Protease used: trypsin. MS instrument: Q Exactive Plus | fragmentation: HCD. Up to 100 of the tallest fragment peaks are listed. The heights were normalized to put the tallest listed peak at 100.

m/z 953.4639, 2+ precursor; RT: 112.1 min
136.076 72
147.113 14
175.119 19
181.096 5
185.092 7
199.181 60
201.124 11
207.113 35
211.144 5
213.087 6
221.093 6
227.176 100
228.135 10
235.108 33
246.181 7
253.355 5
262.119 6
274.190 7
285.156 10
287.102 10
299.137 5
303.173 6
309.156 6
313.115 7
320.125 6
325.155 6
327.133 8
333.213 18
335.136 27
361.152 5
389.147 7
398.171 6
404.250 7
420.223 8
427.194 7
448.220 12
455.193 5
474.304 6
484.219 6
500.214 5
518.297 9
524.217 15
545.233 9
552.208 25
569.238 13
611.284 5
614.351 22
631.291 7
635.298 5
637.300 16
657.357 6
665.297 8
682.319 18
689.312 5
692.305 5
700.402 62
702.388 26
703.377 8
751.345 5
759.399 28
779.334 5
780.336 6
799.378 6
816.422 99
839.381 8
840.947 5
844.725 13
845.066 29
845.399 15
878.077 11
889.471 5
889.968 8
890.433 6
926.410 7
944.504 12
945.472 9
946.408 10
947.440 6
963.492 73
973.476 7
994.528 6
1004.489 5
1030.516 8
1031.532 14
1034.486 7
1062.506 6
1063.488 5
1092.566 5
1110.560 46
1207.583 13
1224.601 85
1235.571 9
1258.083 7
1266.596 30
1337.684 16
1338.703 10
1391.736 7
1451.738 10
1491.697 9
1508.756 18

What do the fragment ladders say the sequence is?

The neutral mass calculated from the precursor m/z 953.4639 and charge 2+ is 1904.913 Da.

y ladder from the C-terminus, baseline water + proton = 19.018:
y1 147.113: +128.095 = K
y2 246.181: +99.068 = V
y3 333.213: +87.032 = S
y4 404.250: +71.037 = A
y5 518.297: +114.047 = N
y? 759.399: +241.102 = an unassigned stretch
y? 816.422: +57.023 = G
y? 963.492: +147.070 = F
y? 1110.560: +147.068 = F
y? 1224.601: +114.041 = N
y? 1337.684: +113.083 = L/I
y? 1451.738: +114.054 = N
y? 1508.756: +57.018 = G
Gap from the last y ion to MH+: 397.16 = an unassigned stretch

From the N-terminus, the b series, with one proton (1.007) as its origin:
b2 235.108: +234.101 = a gap (could be A + Y, or F + S, or H + P, in either order)
b3 398.171: +163.063 = Y
b4 455.193: +57.022 = G
b5 569.238: +114.045 = N
b6 682.319: +113.081 = L/I

These steps get as far as <234.101>YGNLNFFG<241.102>NASVK, leaving the gaps open. I and L are not distinguished.

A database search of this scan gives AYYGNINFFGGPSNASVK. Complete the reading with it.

AY accounts for the 234.101 gap (calc. 234.100).
GPS accounts for the 241.102 gap (calc. 241.106).
Its calculated mass is 1904.906 Da, and the precursor gives 1904.913.

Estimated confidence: secure, 99%
Peak identities: 136.076 Imm-Y, 147.113 y1, 185.092 int PS, 207.113 a2, 221.093 int YG, 228.135 int NI, 235.108 b2, 246.181 y2, 262.119 int NF, 285.156 int GNI, 299.137 int PSN, 327.133 int YY, 333.213 y3, 335.136 int YGN, 398.171 b3, 404.250 y4, 448.220 int YGNI, 455.193 b4, 518.297 y5, 552.208 b5-NH3, 569.238 b5, 665.297 b6-NH3, 682.319 b6, 759.399 y8, 779.334 b7-NH3, 816.422 y9, 926.410 b8-NH3, 945.472 y10-H2O, 963.492 y10, 1110.560 y11, 1207.583 y12-NH3, 1224.601 y12, 1337.684 y13, 1451.738 y14, 1508.756 y15